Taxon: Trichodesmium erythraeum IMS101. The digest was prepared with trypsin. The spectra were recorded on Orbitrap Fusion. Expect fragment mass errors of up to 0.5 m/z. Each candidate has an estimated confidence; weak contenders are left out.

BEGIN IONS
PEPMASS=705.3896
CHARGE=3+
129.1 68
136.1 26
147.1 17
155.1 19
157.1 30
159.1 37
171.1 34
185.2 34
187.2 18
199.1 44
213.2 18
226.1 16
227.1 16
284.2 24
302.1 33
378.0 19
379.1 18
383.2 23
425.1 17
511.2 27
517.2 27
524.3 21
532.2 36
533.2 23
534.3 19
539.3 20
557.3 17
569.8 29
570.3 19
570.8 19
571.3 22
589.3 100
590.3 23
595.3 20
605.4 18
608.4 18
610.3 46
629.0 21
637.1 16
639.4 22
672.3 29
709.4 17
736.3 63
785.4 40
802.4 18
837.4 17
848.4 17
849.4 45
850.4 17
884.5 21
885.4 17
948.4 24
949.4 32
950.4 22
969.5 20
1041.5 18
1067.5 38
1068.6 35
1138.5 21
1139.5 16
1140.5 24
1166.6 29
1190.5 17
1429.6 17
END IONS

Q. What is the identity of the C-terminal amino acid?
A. Lysine, symbol K.

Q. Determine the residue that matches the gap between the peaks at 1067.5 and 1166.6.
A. Observed difference: 99.1. Matching residue: valine (V). Residue mass: 99.1.

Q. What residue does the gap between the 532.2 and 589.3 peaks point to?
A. Subtraction gives 57.1, which matches the residue mass of glycine (G) (57.0).

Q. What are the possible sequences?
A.
1) GVSLTVKPGEVVVIM[Oxidation]GPSGSGK (very high)

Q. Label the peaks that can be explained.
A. [(129.1, "a2 or y1-H2O"), (147.1, "y1"), (157.1, "b2"), (187.2, "y2-NH3"), (226.1, "b3-H2O"), (425.1, "y9²⁺"), (524.3, "y11²⁺"), (532.2, "y6"), (539.3, "b6-H2O"), (557.3, "b6"), (571.3, "y7-H2O"), (589.3, "y7"), (590.3, "y7+i"), (736.3, "y8"), (849.4, "y9"), (850.4, "y9+i"), (884.5, "b18²⁺"), (948.4, "y10"), (1067.5, "b11"), (1166.6, "b12"), (1429.6, "y15")]